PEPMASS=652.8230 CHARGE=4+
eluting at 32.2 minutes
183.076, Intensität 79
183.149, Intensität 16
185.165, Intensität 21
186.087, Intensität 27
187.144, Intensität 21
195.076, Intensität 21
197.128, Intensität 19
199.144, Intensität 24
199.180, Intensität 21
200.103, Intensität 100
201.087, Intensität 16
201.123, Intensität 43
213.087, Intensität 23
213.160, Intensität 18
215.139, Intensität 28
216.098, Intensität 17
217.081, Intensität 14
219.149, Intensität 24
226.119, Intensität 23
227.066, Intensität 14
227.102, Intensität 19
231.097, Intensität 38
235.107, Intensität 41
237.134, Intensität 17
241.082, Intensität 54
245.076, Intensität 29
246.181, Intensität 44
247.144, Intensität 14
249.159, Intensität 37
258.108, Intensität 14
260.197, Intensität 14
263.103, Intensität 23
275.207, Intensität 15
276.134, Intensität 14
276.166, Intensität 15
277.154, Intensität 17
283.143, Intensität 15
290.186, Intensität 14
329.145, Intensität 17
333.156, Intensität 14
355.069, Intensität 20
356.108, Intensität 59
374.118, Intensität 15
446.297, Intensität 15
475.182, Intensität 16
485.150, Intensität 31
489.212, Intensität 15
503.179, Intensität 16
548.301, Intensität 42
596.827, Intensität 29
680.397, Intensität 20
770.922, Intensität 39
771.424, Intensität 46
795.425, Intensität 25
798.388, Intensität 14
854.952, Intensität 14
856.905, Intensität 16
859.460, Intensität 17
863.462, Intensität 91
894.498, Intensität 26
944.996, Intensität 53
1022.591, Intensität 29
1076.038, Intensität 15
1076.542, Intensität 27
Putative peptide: AQEEDFYGQFENKKVDSFTVVK, confident
Modifications: none; Precursor mass error: +5.2 ppm; Explained intensity: 44%; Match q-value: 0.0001; Protein: Ion-translocating oxidoreductase complex subunit G (rnfG, C7GDH3); Position in protein: 140-161; Neutral mass: 2607.263 Da
Identified fragments:
183.076, Intensität 79 (b2-NH3)
183.149, Intensität 16 (?)
185.165, Intensität 21 (?)
186.087, Intensität 27 (?)
187.144, Intensität 21 (?)
195.076, Intensität 21 (?)
197.128, Intensität 19 (?)
199.144, Intensität 24 (?)
199.180, Intensität 21 (?)
200.103, Intensität 100 (b2)
201.087, Intensität 16 (?)
201.123, Intensität 43 (?)
213.087, Intensität 23 (?)
213.160, Intensität 18 (?)
215.139, Intensität 28 (y4-NH3++)
216.098, Intensität 17 (?)
217.081, Intensität 14 (?)
219.149, Intensität 24 (?)
226.119, Intensität 23 (?)
227.066, Intensität 14 (?)
227.102, Intensität 19 (?)
231.097, Intensität 38 (?)
235.107, Intensität 41 (?)
237.134, Intensität 17 (?)
241.082, Intensität 54 (?)
245.076, Intensität 29 (?)
246.181, Intensität 44 (y2)
247.144, Intensität 14 (?)
249.159, Intensität 37 (?)
258.108, Intensität 14 (?)
260.197, Intensität 14 (?)
263.103, Intensität 23 (?)
275.207, Intensität 15 (?)
276.134, Intensität 14 (?)
276.166, Intensität 15 (?)
277.154, Intensität 17 (?)
283.143, Intensität 15 (?)
290.186, Intensität 14 (?)
329.145, Intensität 17 (b3)
333.156, Intensität 14 (GQF internal)
355.069, Intensität 20 (?)
356.108, Intensität 59 (EED-H2O internal)
374.118, Intensität 15 (EED internal)
446.297, Intensität 15 (y4)
475.182, Intensität 16 (?)
485.150, Intensität 31 (?)
489.212, Intensität 15 (?)
503.179, Intensität 16 (?)
548.301, Intensität 42 (?)
596.827, Intensität 29 (?)
680.397, Intensität 20 (y6)
770.922, Intensität 39 (y13++)
771.424, Intensität 46 (y13++ isotope)
795.425, Intensität 25 (y7)
798.388, Intensität 14 (?)
854.952, Intensität 14 (y15-NH3++)
856.905, Intensität 16 (?)
859.460, Intensität 17 (?)
863.462, Intensität 91 (y15++)
894.498, Intensität 26 (y8)
944.996, Intensität 53 (y16++)
1022.591, Intensität 29 (y9)
1076.038, Intensität 15 (y18++)
1076.542, Intensität 27 (y18++ isotope)

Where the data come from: This sample is of Roseburia intestinalis L1-82 origin. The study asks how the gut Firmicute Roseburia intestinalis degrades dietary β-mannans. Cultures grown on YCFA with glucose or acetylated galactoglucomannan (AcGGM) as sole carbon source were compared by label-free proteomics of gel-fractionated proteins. Proteolysis: trypsin. The fragmentation method was HCD, and the measurements were made on Q Exactive.